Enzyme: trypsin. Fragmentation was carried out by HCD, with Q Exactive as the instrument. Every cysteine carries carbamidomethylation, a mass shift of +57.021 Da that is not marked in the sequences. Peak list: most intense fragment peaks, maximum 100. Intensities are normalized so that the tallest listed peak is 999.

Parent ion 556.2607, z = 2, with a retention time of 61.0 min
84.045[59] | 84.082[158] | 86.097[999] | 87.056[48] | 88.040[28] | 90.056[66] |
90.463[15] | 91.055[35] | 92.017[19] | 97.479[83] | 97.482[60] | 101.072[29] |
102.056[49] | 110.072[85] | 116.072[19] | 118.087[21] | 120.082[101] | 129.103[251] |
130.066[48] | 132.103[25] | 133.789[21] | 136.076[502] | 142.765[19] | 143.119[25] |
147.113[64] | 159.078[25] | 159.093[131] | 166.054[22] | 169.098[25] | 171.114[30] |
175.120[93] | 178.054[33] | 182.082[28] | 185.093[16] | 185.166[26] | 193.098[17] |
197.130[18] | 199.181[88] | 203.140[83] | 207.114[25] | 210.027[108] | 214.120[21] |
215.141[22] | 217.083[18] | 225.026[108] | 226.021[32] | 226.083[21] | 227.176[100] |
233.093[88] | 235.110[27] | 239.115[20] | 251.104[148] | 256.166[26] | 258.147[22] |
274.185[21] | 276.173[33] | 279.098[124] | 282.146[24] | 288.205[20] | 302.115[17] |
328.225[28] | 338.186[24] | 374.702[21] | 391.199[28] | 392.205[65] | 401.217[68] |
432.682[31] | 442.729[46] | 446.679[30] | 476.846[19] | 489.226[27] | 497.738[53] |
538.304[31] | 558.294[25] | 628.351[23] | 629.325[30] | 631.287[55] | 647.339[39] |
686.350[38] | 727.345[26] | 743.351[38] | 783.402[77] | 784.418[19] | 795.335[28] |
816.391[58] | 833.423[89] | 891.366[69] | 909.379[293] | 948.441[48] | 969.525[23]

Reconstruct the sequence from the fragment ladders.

The precursor has m/z 556.2607 and charge 2+, which gives a neutral mass of 1110.507 Da.

y series (read from the C-terminus; start 19.018, water plus a proton):
y1 90.056: +71.038 = A
y2 203.140: +113.084 = L/I
y? 647.339: +444.199 = a stretch of undetermined residues
y? 833.423: +186.084 = W
y? 948.441: +115.018 = D
From: last y ion; to: whole peptide (MH+); difference: 163.07 = Y

The b ions, taken from the N-terminus, build up from a proton (1.007):
b2 279.098: +278.091 = possibly D + Y, or F + M, or M + M(+15.99)
b? 795.335: +516.237 = a stretch of undetermined residues
b? 909.379: +114.044 = N
(MH+ - H2O) less the final b ion: 184.12 = possibly A + L/I

Joining the ladders at b 795.335 and y 647.339: 330.15 = a stretch of undetermined residues

Combined: YDW<gap 330.15>NLA. These steps give only the mass of each gap. Read L as L or I.

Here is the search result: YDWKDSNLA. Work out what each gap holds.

KDS weighs 330.154, for the gap of 330.15.
Whole peptide: calculated 1110.498 Da, measured 1110.507.

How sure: firm, 99%
Fragment ions: 84.08 (Imm-K-NH3) | 86.10 (Imm-L/I) | 87.06 (Imm-N) | 88.04 (Imm-D) | 90.06 (y1) | 136.08 (Imm-Y) | 159.09 (Imm-W) | 203.14 (y2) | 251.10 (a2) | 279.10 (b2) | 302.12 (int. DW) | 446.68 (b7-NH3^2) | 629.33 (y6-H2O) | 647.34 (y6) | 795.34 (b6) | 816.39 (y7-NH3) | 833.42 (y7) | 891.37 (b7-H2O) | 909.38 (b7) | 948.44 (y8)